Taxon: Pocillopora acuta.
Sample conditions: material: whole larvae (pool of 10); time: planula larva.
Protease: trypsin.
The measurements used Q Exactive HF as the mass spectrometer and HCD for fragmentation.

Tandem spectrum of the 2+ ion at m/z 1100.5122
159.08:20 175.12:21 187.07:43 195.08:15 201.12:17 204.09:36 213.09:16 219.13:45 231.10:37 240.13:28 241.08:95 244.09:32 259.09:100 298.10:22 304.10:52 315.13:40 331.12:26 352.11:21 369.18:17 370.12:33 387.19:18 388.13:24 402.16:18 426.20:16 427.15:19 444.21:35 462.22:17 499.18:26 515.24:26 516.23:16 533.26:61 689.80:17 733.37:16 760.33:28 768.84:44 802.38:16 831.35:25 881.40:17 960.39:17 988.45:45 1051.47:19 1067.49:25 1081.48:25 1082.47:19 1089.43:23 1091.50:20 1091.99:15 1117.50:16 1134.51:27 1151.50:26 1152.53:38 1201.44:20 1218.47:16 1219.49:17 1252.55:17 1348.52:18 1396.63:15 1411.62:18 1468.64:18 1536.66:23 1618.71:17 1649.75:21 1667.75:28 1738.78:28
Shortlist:
- AAANGMASKGEYTGSASIAGGESL (fairly confident)
Calculated mass: 2199.0114 Da; Precursor mass error: -0.7 ppm; Explained intensity: 38%; Bond coverage: 10 of 23; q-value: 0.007; Protein match: Fructose-bisphosphate aldolase (pdam_00014194, A0A3M6V532); Cleavage: one end was not made by the enzyme
Peak identities:
159.08 20 unknown
175.12 21 unknown
187.07 43 unknown
195.08 15 unknown
201.12 17 y2-H2O
204.09 36 unknown
213.09 16 unknown
219.13 45 y2
231.10 37 unknown
240.13 28 unknown
241.08 95 unknown
244.09 32 internal-GGE
259.09 100 unknown
298.10 22 unknown
304.10 52 unknown
315.13 40 internal-AGGE
331.12 26 internal-GGES
352.11 21 unknown
369.18 17 unknown
370.12 33 unknown
387.19 18 y4-H2O
388.13 24 unknown
402.16 18 unknown
426.20 16 unknown
427.15 19 unknown
444.21 35 y5-H2O
462.22 17 y5
499.18 26 unknown
515.24 26 y6-H2O
516.23 16 b6
533.26 61 y6
689.80 17 b15-H2O++
733.37 16 y8
760.33 28 unknown
768.84 44 b17-H2O++
802.38 16 b9
831.35 25 unknown
881.40 17 unknown
960.39 17 unknown
988.45 45 b11
1051.47 19 unknown
1067.49 25 unknown
1081.48 25 unknown
1082.47 19 unknown
1089.43 23 unknown
1091.50 20 precursor-H2O++
1091.99 15 precursor-NH3++
1117.50 16 unknown
1134.51 27 unknown
1151.50 26 b12
1152.53 38 unknown
1201.44 20 unknown
1218.47 16 unknown
1219.49 17 unknown
1252.55 17 b13
1348.52 18 unknown
1396.63 15 b15
1411.62 18 unknown
1468.64 18 unknown
1536.66 23 b17-H2O
1618.71 17 unknown
1649.75 21 b18-H2O
1667.75 28 b18
1738.78 28 b19